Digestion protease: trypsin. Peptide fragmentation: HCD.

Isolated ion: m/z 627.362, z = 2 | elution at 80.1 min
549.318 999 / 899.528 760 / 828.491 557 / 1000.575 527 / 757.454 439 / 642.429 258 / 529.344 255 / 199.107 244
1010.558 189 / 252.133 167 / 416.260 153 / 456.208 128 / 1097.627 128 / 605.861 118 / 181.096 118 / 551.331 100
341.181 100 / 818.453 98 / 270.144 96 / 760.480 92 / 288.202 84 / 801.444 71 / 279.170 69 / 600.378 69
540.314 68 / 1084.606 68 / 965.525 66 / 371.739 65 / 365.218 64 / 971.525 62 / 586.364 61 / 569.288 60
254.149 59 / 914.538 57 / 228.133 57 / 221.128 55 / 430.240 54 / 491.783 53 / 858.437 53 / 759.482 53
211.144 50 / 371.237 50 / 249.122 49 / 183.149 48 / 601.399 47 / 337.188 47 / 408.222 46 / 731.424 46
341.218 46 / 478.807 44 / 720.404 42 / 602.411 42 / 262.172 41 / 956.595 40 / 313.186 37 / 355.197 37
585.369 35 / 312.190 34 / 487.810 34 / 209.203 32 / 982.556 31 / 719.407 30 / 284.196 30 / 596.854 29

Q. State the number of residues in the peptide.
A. Number of residues: 11.

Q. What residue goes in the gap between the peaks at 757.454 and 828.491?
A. Subtraction gives 71.037, which matches the residue mass of alanine (A) (71.037).

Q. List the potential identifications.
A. [+43.0058]-LPTAADLLQIR - firm

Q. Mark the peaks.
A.
  549.318 y10(2+)
  899.528 y8
  828.491 y7
  1000.575 y9
  757.454 y6
  642.429 y5
  529.344 y4
  199.107 internal PT
  252.133 internal PTA-H2O
  416.260 y3
  456.208 internal PTAAD
  1097.627 y10
  181.096 internal PT-H2O
  341.181 internal PTAA
  270.144 internal PTA
  288.202 y2
  540.314 y10-H2O(2+)
  569.288 internal PTAADL
  254.149 b2
  491.783 y9-H2O(2+)
  337.188 b3-H2O
  408.222 b4-H2O
  355.197 b3
  982.556 y9-H2O

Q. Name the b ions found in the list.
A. b2 and b3.

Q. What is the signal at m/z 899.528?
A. m/z 899.528 is y8: the last 8 residues (AADLLQIR), charge 1+.

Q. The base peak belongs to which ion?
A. The m/z 549.318 peak is y10(2+), meaning the last 10 residues (PTAADLLQIR), charge 2+.